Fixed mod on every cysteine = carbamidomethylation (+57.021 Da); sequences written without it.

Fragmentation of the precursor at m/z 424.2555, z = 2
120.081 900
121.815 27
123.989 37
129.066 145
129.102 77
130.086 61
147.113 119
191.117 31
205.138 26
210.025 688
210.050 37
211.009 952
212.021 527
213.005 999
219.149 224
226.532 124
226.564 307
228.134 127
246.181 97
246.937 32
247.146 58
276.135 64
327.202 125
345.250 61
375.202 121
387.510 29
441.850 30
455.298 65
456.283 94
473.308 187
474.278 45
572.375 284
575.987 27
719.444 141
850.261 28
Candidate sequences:
1. GAFVQVVK, probability 99%
Mods: none
Formula: C40H66N10O10
Precursor mass error: +0.1 ppm
Explained intensity: 37%
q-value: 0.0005
From protein: ABC-type transport system, substrate-binding protein (SAMN02745226_01746, A0A1M7T9A5)
Protein positions: 206-213
Organism: Fervidobacterium gondwanense
Observed mass: 846.496 Da
Stretches of unproven order: G1-A2
Peak labels: imm(F) (120.081) | y5 (572.375) | y4 (473.308) | b2 (129.066) | y6 (719.444) | internal-VQV (327.202) | b4 (375.202) | y1 (147.113) | y2 (246.181) | y4-NH3 (456.283) | y1-H2O (129.102) | y4-H2O (455.298) | b3 (276.135) | y1-NH3 (130.086) | y3 (345.250)

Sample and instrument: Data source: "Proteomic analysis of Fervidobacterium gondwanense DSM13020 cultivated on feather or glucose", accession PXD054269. Taxonomy: Fervidobacterium gondwanense DSM 13020. Conditions of this sample: strain: DSM 13020; genome: CP126501. Peptides were generated by digestion with trypsin. Instrument for these spectra: Orbitrap Exploris 480.